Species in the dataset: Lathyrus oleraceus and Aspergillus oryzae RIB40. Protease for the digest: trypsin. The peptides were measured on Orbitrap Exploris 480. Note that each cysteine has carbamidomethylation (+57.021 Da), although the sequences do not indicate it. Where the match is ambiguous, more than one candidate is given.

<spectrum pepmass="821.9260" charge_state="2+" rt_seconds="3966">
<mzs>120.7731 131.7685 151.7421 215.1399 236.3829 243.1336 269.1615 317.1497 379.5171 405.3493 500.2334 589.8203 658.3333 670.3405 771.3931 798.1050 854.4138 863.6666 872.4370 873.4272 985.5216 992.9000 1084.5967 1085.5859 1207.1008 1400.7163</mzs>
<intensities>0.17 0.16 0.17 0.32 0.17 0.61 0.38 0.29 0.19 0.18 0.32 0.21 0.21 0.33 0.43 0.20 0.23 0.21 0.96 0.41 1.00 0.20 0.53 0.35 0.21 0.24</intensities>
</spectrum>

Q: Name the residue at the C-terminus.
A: Leucine or isoleucine, L/I.

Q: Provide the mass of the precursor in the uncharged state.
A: 1641.837 Da, the result of (m/z minus 1.00728) times 2.

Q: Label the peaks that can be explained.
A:
- 269.1615: y2+
- 500.2334: y4+
- 670.3405: y6+
- 771.3931: y7+
- 872.4370: y8+
- 985.5216: y9+
- 1084.5967: y10+
- 1400.7163: y13+
- 243.1336: b2+
- 658.3333: b6+
- 854.4138: y8-H2O+
- 215.1399: a2+
- 317.1497: int TSQ

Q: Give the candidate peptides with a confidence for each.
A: {"LETSQVLTTGLCAHL": "99%"}

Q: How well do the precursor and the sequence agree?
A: Against the calculated m/z of 821.9271, the error is -1.3 ppm.

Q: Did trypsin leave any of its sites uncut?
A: There are none.

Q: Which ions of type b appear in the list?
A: b2 and b6.